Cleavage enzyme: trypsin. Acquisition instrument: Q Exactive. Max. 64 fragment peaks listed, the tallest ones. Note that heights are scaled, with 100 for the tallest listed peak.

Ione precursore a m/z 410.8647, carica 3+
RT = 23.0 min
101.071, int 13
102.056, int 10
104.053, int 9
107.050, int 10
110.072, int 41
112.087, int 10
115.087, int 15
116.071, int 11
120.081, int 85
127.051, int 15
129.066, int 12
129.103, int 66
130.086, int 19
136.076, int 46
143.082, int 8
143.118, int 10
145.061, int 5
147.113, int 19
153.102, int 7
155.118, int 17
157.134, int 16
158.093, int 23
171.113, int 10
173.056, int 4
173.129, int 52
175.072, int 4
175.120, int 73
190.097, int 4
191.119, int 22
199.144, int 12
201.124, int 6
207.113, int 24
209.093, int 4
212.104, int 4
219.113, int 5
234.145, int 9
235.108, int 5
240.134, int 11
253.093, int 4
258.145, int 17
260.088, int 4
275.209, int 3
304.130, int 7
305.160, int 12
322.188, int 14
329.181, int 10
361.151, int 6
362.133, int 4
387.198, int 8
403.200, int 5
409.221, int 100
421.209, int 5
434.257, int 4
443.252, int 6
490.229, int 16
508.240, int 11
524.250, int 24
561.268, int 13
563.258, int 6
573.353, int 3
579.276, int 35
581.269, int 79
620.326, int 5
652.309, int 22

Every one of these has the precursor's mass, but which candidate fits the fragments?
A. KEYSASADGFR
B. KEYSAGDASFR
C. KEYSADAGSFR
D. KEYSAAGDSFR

D

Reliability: 99%
Ion assignments:
409.221: y3
120.081: immonium F
581.269: y5
175.120: y1
136.076: immonium Y
579.276: b5
524.250: y4
207.113: SF-CO internal
158.093: y1-NH3
652.309: y6
258.145: b2
490.229: b4-H2O
115.087: AA-CO internal
322.188: y2
561.268: b5-H2O
101.071: AG-CO internal
305.160: y2-NH3
129.066: AG internal
508.240: b4
240.134: b2-H2O
102.056: immonium E
112.087: immonium R-NH3
143.082: AA internal
563.258: y5-H2O
421.209: b3
145.061: GD-CO internal
235.108: SF internal
403.200: b3-H2O
173.056: GD internal
260.088: GDS internal